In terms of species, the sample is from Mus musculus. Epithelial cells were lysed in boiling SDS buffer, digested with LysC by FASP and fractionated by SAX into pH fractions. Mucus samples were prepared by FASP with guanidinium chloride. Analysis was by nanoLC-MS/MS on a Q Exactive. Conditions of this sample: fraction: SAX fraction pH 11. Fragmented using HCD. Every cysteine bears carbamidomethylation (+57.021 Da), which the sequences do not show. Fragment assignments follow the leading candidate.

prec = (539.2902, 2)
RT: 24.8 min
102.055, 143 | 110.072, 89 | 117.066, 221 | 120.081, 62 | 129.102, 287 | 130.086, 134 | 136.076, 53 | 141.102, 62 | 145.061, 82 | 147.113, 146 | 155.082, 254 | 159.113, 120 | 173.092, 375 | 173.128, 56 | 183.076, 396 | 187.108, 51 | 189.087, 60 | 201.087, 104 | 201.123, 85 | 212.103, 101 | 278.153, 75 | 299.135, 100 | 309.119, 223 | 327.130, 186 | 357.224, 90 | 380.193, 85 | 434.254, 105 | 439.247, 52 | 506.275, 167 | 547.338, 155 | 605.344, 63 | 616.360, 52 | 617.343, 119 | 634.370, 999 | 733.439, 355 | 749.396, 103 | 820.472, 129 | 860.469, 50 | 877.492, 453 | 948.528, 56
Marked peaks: {"147.113": "y1 +K", "278.153": "y2 +M", "434.254": "y3 +R", "547.338": "y4 +L", "634.370": "y5 +S", "733.439": "y6 +V", "820.472": "y7 +S", "877.492": "y8 +G", "439.247": "y8^2+", "948.528": "y9 +A", "201.087": "b2 +EA", "129.102": "y1-H2O", "130.086": "y1-NH3", "616.360": "y5-H2O", "617.343": "y5-NH3", "860.469": "y8-NH3", "183.076": "b2-H2O", "327.130": "b4-H2O", "102.055": "a1", "173.092": "a2", "117.066": "int. GS-CO", "145.061": "int. GS", "159.113": "int. SV-CO", "173.128": "int. SL-CO", "187.108": "int. SV", "201.123": "int. SL", "357.224": "int. SLR"}
Top candidate: EAGSVSLRMK (99%)
Monoisotopic mass: 1076.5648 Da | Mass error: +0.9 ppm | Intensity explained: 78% | From protein: Spectrin alpha chain, non-erythrocytic 1 (Sptan1, P16546) | Species: Mus musculus | Observed mass: 1076.566 Da